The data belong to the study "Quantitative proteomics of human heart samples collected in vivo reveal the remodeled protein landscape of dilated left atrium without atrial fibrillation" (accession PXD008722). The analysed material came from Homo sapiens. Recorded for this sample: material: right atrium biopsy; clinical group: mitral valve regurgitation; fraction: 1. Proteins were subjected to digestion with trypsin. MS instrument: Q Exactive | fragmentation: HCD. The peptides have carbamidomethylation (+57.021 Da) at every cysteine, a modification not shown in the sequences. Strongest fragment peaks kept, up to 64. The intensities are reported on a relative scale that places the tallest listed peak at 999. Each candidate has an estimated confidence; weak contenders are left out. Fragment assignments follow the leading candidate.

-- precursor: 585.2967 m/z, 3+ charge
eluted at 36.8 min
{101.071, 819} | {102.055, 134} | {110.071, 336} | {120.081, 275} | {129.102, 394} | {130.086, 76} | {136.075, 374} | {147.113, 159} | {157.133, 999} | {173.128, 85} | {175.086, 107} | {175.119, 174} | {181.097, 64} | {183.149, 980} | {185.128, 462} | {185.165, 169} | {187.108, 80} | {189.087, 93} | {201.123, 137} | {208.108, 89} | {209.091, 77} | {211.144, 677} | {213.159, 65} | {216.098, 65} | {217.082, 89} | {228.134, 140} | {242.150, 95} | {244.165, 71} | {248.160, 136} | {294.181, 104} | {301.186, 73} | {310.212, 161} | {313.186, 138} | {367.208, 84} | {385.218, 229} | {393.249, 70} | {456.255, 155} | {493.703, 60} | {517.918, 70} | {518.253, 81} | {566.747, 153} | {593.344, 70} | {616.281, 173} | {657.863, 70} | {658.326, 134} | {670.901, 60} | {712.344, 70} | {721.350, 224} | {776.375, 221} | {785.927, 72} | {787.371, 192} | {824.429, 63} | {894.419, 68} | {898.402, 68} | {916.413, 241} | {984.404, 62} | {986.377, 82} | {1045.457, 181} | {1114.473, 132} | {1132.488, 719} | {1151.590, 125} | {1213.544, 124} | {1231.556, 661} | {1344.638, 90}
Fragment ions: 147.113 [y1] | 248.160 [y2] | 385.218 [y3] | 456.255 [y4] | 658.326 [y5] | 787.371 [y6] | 916.413 [y7] | 1045.457 [y8] | 1132.488 [y9] | 566.747 [y9^2] | 1231.556 [y10] | 616.281 [y10^2] | 1344.638 [y11] | 721.350 [y12^2] | 185.128 [b2] | 313.186 [b3] | 129.102 [y1-H2O] | 130.086 [y1-NH3] | 367.208 [y3-H2O] | 898.402 [y7-H2O] | 1114.473 [y9-H2O] | 1213.544 [y10-H2O] | 712.344 [y12-H2O^2] | 776.375 [y13-H2O^2] | 157.133 [a2] | 183.149 [int(PI-CO)] | 185.165 [int(IV-CO)] | 187.108 [int(VS)] | 189.087 [int(SE-CO)] | 211.144 [int(PI)] | 213.159 [int(IV)] | 217.082 [int(SE)] | 242.150 [int(LQ)] | 310.212 [int(PIV)] | 101.071 [imm. Q] | 102.055 [imm. E] | 110.071 [imm. H]
Peptide: ALQPIVSEEEW[Oxidation]AHTK 90%
Modified residues: oxidation on W11
Formula: C78H120N20O26
Monoisotopic mass: 1752.8683 Da
Precursor mass error: +0.0 ppm
Matched intensity: 78%
Measured neutral mass: 1752.868 Da